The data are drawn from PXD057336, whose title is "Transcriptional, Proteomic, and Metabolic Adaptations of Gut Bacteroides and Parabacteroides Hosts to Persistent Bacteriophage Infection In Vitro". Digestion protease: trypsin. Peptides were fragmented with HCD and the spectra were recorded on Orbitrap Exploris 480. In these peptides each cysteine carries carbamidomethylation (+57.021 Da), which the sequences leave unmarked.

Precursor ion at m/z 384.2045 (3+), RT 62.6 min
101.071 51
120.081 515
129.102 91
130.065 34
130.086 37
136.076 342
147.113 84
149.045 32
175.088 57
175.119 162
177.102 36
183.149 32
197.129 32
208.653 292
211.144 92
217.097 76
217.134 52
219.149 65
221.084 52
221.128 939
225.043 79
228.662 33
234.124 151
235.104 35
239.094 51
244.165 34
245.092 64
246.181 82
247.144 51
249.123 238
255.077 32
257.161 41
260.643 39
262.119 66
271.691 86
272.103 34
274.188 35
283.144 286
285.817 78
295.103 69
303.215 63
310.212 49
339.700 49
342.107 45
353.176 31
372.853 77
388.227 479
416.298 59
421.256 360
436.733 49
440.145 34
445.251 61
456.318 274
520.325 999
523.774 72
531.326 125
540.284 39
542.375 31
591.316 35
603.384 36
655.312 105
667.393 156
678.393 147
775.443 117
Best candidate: NFNPFDLKR
Confidence: 0.99
Modified residues: none | Elemental formula: C53H79N15O14 | Precursor mass error: -1.2 ppm | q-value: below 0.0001 | Source protein: Outer membrane protein assembly factor BamA (bamA, A0AAQ0LKD3) | Residues: 826-834 | Taxon: Bacteroides intestinalis | Order not shown by the fragments: N1-F2
Fragment annotation: 120.08 = immonium F, 175.12 = y1, 208.65 = y3++, 234.12 = a2, 245.09 = b2-NH3, 257.16 = y4-H2O++, 262.12 = b2, 303.22 = y2, 339.70 = y5++, 388.23 = y6++, 416.30 = y3, 436.73 = y7-NH3++, 445.25 = y7++, 531.33 = y4, 678.39 = y5, 775.44 = y6